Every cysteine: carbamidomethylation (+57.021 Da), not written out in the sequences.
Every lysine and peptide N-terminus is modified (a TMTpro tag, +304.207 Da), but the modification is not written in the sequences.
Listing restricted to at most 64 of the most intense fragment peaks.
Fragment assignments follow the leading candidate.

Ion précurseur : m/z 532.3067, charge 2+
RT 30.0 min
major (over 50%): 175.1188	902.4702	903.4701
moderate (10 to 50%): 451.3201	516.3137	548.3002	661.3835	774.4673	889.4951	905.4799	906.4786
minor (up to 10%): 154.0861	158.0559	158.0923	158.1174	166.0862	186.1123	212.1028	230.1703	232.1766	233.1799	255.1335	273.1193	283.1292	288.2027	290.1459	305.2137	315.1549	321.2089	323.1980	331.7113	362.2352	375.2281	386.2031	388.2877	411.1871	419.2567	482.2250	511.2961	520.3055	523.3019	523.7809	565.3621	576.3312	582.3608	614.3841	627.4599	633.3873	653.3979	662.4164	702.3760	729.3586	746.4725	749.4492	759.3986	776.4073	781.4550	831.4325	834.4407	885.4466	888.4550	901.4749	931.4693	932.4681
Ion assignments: {"y1": 175.12, "y2": 290.15, "y4": 516.31, "y6": 702.38, "b1": 362.24, "b2": 419.26, "b3": 548.30, "b4": 661.38, "b5": 774.47, "b6": 889.50, "y1-NH3": 158.09, "y2-NH3": 273.12, "y3-NH3": 386.20, "a3": 520.31, "a4": 633.39, "a5": 746.47, "parent-H2O++": 523.30, "intact tag": 305.21}
Best match: GGELLDR
Estimated probability: 0.99
Modifications: only the fixed ones | Elemental formula: C39[13C]7H79N11[15N]2O15 | Monoisotopic mass: 1062.5994 Da | Explained intensity: 37% | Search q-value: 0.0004

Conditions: The sample originates from Mus musculus. Recorded for this sample: extract: streptavidin-enriched biotinylated proteins; fraction: fraction 2. Cleavage enzyme: trypsin. For these spectra the fragmentation method was HCD.